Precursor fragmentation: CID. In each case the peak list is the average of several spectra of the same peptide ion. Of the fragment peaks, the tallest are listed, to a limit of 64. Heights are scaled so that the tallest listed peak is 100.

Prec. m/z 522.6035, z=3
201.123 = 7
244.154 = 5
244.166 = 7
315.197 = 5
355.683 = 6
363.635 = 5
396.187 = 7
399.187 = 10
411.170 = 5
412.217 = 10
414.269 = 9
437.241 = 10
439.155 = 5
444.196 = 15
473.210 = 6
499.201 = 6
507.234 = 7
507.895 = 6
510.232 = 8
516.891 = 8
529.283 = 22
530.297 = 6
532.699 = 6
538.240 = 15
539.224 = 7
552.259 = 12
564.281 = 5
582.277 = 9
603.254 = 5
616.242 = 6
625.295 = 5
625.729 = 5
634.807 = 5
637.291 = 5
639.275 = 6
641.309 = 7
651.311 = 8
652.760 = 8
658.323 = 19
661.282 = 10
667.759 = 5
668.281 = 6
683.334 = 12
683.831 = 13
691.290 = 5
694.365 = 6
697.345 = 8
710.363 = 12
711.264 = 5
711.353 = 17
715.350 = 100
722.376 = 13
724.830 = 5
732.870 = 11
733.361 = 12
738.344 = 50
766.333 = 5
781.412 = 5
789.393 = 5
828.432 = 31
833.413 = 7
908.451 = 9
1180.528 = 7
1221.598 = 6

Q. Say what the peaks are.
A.
y2: 244.17
y3: 315.20
y4: 414.27
y5: 529.28
y6: 658.32
y7: 715.35
y8: 828.43
y12++: 683.33
y13++: 732.87
b2: 201.12
b4: 437.24
b5: 552.26
b6: 738.34
b8: 908.45
b13++: 710.36
y6-NH3: 641.31
y7-H2O: 697.35
y11-NH3++: 625.30
b7-H2O: 833.41
b9-H2O++: 510.23
y12++ isotope: 683.83
y13++ isotope: 733.36

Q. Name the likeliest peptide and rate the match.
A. TVVHN(+0.98)WLGEDVAPK (0.99)

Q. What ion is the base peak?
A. What appears at m/z 715.350 is y7, namely the last 7 residues (GEDVAPK), charge 1+.

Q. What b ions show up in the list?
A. b2, b4, b5, b6, b8 and b13.

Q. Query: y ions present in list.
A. y2, y3, y4, y5, y6, y7, y8, y12 and y13.

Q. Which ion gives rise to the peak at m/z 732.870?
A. For m/z 732.870, the assignment is y13++: the last 13 residues (VVHNWLGEDVAPK), charge 2+.